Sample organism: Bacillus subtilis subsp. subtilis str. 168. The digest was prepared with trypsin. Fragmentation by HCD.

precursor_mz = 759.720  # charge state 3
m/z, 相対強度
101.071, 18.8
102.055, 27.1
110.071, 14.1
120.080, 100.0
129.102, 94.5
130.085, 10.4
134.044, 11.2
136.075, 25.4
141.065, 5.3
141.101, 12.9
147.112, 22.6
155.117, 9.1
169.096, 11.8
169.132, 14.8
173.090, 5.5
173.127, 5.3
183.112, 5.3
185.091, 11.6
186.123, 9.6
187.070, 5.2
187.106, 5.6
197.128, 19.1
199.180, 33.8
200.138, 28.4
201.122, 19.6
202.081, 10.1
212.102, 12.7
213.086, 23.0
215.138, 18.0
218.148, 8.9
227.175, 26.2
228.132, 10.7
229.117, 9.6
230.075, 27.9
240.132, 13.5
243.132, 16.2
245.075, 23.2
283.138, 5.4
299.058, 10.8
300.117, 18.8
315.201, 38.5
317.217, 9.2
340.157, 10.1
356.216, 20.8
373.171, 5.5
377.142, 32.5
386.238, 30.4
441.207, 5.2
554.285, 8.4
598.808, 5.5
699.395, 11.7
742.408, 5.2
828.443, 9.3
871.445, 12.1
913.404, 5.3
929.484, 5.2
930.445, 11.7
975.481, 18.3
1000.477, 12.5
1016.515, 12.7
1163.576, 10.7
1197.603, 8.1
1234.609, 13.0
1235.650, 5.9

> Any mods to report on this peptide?
None to report.

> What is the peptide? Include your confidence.
1. NDFLTGPNAIAFSTEDVVAPAK 99%

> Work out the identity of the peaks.
102.06: E immonium; 120.08: F immonium; 129.10: y1-18; 130.09: y1-17; 147.11: y1; 200.14: y2-18; 201.12: y2-17; 202.08: a2; 218.15: y2; 230.08: b2; 240.13: int(APA); 283.14: int(PNA); 315.20: y3; 340.16: int(GPNA); 377.14: b3; 386.24: y4; 699.40: y7; 828.44: y8; 913.40: b9-17; 929.48: y9; 1016.52: y10; 1163.58: y11; 1234.61: y12

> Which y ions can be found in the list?
y1, y2, y3, y4, y7, y8, y9, y10, y11 and y12.

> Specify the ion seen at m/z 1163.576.
m/z 1163.576 is identified as y11, representing the last 11 residues (FSTEDVVAPAK), charge 1+.